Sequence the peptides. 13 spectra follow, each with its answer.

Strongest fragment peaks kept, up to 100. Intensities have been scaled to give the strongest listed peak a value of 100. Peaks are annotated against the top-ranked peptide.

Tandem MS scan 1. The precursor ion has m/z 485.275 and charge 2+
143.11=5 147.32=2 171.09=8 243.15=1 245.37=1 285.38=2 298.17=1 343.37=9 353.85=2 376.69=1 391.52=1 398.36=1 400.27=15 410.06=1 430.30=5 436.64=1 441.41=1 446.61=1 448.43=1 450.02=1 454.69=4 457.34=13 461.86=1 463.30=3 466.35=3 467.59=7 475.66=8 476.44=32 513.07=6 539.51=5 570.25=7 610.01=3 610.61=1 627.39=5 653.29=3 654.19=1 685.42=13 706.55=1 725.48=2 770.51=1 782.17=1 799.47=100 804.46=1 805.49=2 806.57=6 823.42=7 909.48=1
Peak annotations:
457.34 → y4
570.25 → y5
685.42 → y6
799.47 → y7
171.09 → b2
285.38 → b3
400.27 → b4
627.39 → b6
823.42 → b8
806.57 → b8-NH3
143.11 → a2
343.37 → y3 or y6^2
476.44 → prec-H2O^2
Suggested sequence: AVNDINPVK
Confidence: very high
Share of listed intensity explained: 74% | Organism: Serendipita vermifera

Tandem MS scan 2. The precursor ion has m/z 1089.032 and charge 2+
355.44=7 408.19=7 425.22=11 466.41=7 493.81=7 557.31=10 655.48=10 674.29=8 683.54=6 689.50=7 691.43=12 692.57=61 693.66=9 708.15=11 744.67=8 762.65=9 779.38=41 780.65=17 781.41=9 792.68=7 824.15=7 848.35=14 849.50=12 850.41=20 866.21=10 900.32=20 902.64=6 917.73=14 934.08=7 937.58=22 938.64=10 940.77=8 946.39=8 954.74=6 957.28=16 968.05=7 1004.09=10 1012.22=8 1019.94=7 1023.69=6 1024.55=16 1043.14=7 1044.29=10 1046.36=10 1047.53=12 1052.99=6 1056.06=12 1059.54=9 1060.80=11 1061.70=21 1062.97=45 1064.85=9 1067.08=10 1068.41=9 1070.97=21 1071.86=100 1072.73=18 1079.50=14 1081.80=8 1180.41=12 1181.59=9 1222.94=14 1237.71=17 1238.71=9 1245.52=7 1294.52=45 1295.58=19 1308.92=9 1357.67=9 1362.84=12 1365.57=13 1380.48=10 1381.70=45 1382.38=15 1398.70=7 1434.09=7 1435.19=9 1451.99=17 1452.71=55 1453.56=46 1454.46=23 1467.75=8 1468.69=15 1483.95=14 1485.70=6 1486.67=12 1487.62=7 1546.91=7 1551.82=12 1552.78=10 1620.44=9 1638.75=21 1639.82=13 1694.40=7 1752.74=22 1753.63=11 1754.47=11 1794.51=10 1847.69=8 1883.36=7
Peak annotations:
466.41 → y4
692.57 → y6
779.38 → y7
850.41 → y8
937.58 → y9
1024.55 → y10
1180.41 → y12
1237.71 → y13
1294.52 → y14
1381.70 → y15
691.43 → y15^2
1452.71 → y16
1551.82 → y17
1638.75 → y18
1752.74 → y19
1012.22 → y22^2
1060.80 → y23^2
425.22 → b5
1398.70 → b17
1485.70 → b18
674.29 → y6-H2O
408.19 → b5-NH3
1079.50 → b13-NH3
1467.75 → b18-H2O
1468.69 → b18-NH3
693.66 → y6 13C
938.64 → y9 13C
1181.59 → y12 13C
1238.71 → y13 13C
1295.58 → y14 13C
1453.56 → y16 13C
1552.78 → y17 13C
1639.82 → y18 13C
1753.63 → y19 13C
Suggested sequence: GPGNVNSVASGGVGSSASPETAFK
Confidence: very high
Share of listed intensity explained: 44% | Organism: Serendipita vermifera

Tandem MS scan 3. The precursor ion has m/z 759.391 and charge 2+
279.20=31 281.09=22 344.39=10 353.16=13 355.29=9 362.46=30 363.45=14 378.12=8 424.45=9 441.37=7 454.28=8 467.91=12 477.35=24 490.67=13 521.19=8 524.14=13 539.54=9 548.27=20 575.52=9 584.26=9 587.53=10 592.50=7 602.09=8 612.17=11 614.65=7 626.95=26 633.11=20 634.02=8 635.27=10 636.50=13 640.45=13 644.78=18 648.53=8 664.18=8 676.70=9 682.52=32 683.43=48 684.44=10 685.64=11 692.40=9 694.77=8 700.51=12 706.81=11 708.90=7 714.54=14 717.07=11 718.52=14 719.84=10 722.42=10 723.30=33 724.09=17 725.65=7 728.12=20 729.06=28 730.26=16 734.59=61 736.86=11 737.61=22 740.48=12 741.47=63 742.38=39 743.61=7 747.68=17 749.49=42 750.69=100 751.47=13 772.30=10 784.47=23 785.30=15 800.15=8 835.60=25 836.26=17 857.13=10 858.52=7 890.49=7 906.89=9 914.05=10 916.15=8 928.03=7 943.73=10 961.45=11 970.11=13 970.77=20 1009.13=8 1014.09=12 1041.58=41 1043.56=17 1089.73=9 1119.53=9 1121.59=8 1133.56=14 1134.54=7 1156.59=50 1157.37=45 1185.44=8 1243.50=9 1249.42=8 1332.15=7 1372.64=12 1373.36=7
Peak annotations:
362.46 → y3
477.35 → y4
548.27 → y5
734.59 → y6
835.60 → y7
1133.56 → y10
683.43 → b6
784.47 → b7
970.77 → b8
1041.58 → b9
1156.59 → b10
1243.50 → b11
750.69 → prec-H2O^2
684.44 → b6 13C
785.30 → b7 13C
1134.54 → y10 13C
Suggested sequence: IRDNLATWADSQK
Confidence: very high
Share of listed intensity explained: 30% | Organism: Serendipita vermifera

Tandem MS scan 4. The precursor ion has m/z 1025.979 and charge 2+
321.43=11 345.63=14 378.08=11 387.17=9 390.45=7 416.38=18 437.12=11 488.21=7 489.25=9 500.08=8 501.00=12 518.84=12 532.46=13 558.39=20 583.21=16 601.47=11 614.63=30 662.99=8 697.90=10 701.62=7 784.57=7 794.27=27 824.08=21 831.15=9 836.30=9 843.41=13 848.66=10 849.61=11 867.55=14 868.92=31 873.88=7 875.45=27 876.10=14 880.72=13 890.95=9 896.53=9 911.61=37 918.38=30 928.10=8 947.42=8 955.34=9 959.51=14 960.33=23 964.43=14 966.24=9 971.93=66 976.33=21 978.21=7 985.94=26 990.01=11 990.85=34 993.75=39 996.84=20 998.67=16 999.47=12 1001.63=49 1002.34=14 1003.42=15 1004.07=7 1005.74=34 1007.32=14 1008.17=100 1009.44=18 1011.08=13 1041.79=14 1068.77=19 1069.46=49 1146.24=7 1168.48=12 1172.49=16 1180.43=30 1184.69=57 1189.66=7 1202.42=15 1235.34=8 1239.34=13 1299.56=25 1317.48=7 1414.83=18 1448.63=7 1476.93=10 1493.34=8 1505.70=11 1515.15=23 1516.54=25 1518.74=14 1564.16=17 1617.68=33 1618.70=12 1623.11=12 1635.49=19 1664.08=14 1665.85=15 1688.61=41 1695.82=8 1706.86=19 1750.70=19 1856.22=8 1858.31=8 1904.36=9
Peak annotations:
416.38 → y4
558.39 → y6
1069.46 → y11
1184.69 → y12
1299.56 → y13
1414.83 → y14
875.45 → y17^2
867.55 → b8
1635.49 → b16
1706.86 → b17
955.34 → y10-NH3
964.43 → b9-H2O
1617.68 → b16-H2O
1688.61 → b17-H2O
1618.70 → b16-H2O 13C
Suggested sequence: TSISFTDDDPDDALAAAPTK
Confidence: high
Share of listed intensity explained: 21% | Organism: Serendipita vermifera

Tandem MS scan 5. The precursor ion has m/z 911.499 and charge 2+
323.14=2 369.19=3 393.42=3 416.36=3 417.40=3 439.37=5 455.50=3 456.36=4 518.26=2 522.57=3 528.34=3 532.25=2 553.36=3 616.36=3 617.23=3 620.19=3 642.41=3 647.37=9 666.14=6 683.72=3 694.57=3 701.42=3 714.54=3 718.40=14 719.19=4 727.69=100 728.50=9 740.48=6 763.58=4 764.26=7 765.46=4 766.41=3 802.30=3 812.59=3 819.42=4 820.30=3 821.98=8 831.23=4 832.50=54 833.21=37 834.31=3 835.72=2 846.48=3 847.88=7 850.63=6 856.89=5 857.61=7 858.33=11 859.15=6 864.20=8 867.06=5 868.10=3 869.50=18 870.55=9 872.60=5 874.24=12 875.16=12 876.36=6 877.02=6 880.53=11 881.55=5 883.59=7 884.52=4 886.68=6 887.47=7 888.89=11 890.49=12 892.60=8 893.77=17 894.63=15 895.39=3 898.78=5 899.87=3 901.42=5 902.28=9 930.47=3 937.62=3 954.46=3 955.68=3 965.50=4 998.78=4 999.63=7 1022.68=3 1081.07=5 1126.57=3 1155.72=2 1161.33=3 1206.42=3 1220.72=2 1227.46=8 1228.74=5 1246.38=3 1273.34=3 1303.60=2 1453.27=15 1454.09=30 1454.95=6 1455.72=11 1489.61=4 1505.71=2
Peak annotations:
416.36 → y4
616.36 → y6
812.59 → y8
869.50 → y9
1126.57 → y11
1227.46 → y12
727.69 → y14^2
832.50 → y16^2
369.19 → b4
1206.42 → b12
1505.71 → b15
718.40 → y14-H2O^2
902.28 → prec-H2O^2
870.55 → y9 13C
Suggested sequence: SAPIPETQEGPVTVVVAK
Confidence: very high
Share of listed intensity explained: 31% | Organism: Serendipita vermifera

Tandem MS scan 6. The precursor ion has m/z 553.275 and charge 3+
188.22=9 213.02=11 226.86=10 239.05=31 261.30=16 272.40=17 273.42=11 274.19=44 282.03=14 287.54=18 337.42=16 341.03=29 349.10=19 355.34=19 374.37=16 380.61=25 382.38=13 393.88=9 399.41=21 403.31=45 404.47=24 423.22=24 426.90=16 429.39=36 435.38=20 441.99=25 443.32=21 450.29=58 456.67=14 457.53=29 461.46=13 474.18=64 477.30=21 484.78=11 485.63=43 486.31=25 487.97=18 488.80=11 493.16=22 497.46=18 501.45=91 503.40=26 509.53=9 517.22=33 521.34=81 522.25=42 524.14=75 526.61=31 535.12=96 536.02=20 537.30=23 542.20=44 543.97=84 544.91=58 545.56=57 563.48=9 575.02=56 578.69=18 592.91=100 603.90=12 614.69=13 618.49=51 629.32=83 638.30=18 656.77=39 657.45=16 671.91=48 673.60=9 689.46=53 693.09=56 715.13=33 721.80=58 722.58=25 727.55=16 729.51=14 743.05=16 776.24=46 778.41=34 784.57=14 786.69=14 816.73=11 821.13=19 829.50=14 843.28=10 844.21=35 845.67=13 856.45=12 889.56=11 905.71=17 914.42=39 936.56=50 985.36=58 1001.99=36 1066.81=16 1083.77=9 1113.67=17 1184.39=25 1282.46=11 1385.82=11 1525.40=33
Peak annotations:
274.19 → y2
403.31 → y3
474.18 → y4
545.56 → y5
337.42 → y6^2
501.45 → y10^2
715.13 → y14^2
443.32 → b4
843.28 → b8
914.42 → b9
457.53 → b9^2
985.36 → b10
493.16 → b10^2
1184.39 → b12
592.91 → b12^2
693.09 → b14^2
Suggested sequence: LDVDDVGEAAQAAEVR
Confidence: very high
Share of listed intensity explained: 24% | Organism: Serendipita vermifera

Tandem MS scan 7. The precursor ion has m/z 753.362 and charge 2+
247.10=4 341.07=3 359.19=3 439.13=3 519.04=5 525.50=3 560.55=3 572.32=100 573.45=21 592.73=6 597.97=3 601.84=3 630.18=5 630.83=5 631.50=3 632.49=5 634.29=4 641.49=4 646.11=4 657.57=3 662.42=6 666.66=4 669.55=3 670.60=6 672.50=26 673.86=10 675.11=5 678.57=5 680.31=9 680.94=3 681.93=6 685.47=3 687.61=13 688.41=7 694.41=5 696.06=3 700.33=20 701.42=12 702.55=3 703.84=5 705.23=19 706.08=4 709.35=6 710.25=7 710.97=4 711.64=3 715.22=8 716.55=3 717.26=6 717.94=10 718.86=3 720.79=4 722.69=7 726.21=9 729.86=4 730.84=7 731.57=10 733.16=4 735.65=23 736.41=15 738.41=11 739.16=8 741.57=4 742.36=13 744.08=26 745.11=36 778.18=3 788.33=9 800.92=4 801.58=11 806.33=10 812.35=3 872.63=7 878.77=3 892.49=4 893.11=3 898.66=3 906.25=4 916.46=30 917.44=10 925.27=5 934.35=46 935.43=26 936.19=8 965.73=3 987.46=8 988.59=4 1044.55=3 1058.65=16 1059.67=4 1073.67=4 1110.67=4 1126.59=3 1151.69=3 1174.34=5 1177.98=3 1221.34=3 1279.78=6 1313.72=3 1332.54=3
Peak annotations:
572.32 → y4
700.33 → y5
801.58 → y6
987.46 → y8
1058.65 → y9
634.29 → b7
705.23 → b8
806.33 → b9
934.35 → b10
1332.54 → y12-NH3
788.33 → b9-H2O
916.46 → b10-H2O
1313.72 → b13-H2O
573.45 → y4 13C
701.42 → y5 13C
706.08 → b8 13C
935.43 → b10 13C
988.59 → y8 13C
1059.67 → y9 13C
Suggested sequence: GVAGYADATQPWNR
Confidence: very high
Share of listed intensity explained: 41% | Organism: Serendipita vermifera

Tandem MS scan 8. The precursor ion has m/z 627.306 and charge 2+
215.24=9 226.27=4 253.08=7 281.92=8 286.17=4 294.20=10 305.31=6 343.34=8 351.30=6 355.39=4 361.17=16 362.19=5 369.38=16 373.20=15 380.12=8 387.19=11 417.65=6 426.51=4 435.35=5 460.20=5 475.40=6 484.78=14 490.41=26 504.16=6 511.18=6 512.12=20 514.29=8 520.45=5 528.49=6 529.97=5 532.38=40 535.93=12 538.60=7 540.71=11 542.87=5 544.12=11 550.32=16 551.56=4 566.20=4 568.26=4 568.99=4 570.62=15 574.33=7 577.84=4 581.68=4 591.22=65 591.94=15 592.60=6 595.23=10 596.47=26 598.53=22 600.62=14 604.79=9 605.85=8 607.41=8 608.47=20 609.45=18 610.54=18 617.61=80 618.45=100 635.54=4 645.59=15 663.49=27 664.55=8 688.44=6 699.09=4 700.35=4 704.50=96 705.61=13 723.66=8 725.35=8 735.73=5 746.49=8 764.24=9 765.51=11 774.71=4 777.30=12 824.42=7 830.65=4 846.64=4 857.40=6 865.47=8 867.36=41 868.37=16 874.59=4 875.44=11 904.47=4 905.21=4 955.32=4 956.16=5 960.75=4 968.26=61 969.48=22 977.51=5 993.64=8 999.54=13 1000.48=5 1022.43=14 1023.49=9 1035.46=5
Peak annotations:
361.17 → y3
490.41 → y4
591.22 → y5
704.50 → y6
867.36 → y7
968.26 → y8
484.78 → y8^2
286.17 → b3
387.19 → b4
550.32 → b5
663.49 → b6
764.24 → b7
1022.43 → b9
574.33 → y5-NH3
746.49 → b7-H2O
875.44 → b8-H2O
532.38 → b5-H2O or y9-H2O^2
618.45 → prec-H2O^2
362.19 → y3 13C
664.55 → b6 13C
705.61 → y6 13C
868.37 → y7 13C
1023.49 → b9 13C
Suggested sequence: DGLTYITEEGR
Confidence: very high
Share of listed intensity explained: 46% | Organism: Serendipita vermifera

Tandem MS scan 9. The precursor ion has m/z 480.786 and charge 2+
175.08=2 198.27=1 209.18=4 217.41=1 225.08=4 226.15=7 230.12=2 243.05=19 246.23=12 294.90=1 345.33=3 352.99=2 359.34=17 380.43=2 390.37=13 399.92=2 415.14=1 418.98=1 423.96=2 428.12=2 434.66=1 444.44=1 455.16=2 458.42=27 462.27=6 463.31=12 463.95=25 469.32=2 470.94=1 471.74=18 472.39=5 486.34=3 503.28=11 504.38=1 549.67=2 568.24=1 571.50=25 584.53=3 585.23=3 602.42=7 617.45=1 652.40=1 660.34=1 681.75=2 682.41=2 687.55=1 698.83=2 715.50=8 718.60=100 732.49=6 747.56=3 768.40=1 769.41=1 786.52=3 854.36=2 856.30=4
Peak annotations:
246.23 → y2
359.34 → y3
458.42 → y4
571.50 → y5
718.60 → y6
243.05 → b2
390.37 → b3
503.28 → b4
602.42 → b5
715.50 → b6
786.52 → b7
225.08 → b2-H2O
226.15 → b2-NH3
486.34 → b4-NH3
584.53 → b5-H2O
471.74 → prec-H2O^2
504.38 → b4 13C
Suggested sequence: NQFLVLAR
Confidence: very high
Share of listed intensity explained: 71% | Organism: Serendipita vermifera

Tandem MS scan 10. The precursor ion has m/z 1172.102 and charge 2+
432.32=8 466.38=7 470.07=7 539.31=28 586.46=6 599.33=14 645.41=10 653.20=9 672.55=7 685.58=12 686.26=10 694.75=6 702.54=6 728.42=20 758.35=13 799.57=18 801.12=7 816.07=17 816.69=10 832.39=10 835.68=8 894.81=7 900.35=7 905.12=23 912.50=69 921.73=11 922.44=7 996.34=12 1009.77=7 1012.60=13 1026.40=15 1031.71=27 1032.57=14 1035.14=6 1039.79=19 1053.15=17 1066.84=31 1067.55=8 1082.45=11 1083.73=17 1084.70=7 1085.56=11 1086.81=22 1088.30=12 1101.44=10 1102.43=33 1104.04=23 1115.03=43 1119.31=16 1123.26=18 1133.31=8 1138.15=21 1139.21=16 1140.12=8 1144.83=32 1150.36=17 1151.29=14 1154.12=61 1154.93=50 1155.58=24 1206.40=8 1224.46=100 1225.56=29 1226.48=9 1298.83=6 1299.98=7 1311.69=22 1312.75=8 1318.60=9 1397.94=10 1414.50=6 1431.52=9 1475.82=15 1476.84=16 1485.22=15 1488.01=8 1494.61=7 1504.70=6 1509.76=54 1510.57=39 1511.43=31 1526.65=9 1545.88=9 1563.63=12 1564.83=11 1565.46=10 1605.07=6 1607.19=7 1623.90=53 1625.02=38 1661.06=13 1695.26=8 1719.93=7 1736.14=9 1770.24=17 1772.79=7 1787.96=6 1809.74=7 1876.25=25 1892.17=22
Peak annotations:
539.31 → y5
912.50 → y8
1224.46 → y11
1311.69 → y12
1509.76 → y14
1623.90 → y15
1032.57 → b10
702.54 → b7-H2O
1787.96 → b17-NH3
1225.56 → y11 13C
1312.75 → y12 13C
1510.57 → y14 13C
1625.02 → y15 13C
Suggested sequence: FSSLTLANPTSPTNPYLSFSAK
Confidence: high
Share of listed intensity explained: 28% | Organism: Serendipita vermifera

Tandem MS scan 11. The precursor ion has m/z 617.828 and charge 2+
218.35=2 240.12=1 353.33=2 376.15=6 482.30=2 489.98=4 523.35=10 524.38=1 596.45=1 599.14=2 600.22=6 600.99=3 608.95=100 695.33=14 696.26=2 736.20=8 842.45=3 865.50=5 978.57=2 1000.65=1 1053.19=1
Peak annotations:
376.15 → y4
523.35 → y5
736.20 → y7
865.50 → y8
978.57 → y9
489.98 → y9^2
240.12 → b2-NH3
353.33 → b3-NH3
482.30 → b4-NH3
695.33 → b6-NH3
842.45 → b7-NH3
608.95 → prec-H2O^2
524.38 → y5 13C
696.26 → b6-NH3 13C
Suggested sequence: QQLENVFGTAK
Confidence: very high
Share of listed intensity explained: 91% | Organism: Serendipita vermifera

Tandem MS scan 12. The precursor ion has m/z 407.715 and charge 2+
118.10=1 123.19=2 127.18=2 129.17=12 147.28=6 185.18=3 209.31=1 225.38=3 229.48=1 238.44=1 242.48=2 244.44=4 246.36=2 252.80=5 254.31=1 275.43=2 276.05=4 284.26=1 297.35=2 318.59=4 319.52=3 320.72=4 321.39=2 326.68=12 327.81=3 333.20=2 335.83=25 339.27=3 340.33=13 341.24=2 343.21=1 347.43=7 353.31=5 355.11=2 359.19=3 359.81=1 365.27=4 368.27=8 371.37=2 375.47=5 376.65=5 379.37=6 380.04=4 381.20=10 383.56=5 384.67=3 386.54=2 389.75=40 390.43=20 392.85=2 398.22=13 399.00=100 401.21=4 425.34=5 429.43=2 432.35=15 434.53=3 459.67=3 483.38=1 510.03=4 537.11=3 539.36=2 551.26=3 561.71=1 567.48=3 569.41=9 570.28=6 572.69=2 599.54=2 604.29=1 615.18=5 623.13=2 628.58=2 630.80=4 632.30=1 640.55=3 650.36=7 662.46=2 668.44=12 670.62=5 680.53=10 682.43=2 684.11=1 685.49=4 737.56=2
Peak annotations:
147.28 → y1
432.35 → y3
335.83 → y5^2
668.44 → b6
129.17 → y1-H2O
365.27 → b4-H2O
650.36 → b6-H2O
569.41 → y4 or b5
399.00 → prec-H2O^2
Suggested sequence: GSTHWVK
Confidence: high
Share of listed intensity explained: 37% | Organism: Serendipita vermifera

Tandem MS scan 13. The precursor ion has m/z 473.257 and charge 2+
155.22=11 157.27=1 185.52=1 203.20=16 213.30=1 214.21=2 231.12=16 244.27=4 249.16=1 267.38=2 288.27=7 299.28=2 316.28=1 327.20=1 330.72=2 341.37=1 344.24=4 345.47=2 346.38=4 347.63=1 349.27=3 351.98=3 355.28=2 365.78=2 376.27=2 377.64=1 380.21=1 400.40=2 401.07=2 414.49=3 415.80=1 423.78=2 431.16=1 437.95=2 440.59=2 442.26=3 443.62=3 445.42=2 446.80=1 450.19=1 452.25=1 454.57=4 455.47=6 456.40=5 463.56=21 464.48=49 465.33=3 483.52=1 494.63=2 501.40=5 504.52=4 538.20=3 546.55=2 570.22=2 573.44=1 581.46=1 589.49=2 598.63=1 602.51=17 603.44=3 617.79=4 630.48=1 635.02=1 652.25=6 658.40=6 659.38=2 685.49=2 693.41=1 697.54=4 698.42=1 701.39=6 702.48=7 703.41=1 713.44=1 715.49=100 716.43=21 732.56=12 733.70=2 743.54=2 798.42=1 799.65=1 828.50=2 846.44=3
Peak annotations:
244.27 → y2
501.40 → y4
602.51 → y5
715.49 → y6
846.44 → y7
423.78 → y7^2
231.12 → b2
344.24 → b3
445.42 → b4
702.48 → b6
697.54 → y6-H2O
685.49 → b6-NH3
203.20 → a2
464.48 → prec-H2O^2
603.44 → y5 13C
703.41 → b6 13C
716.43 → y6 13C
Suggested sequence: VMLTQEPK
Confidence: very high
Share of listed intensity explained: 58% | Organism: Serendipita vermifera

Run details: The sample was obtained from Serendipita vermifera MAFF 305830. The sample was digested using trypsin. Low-resolution MS/MS; allow 0.5 m/z on fragment masses.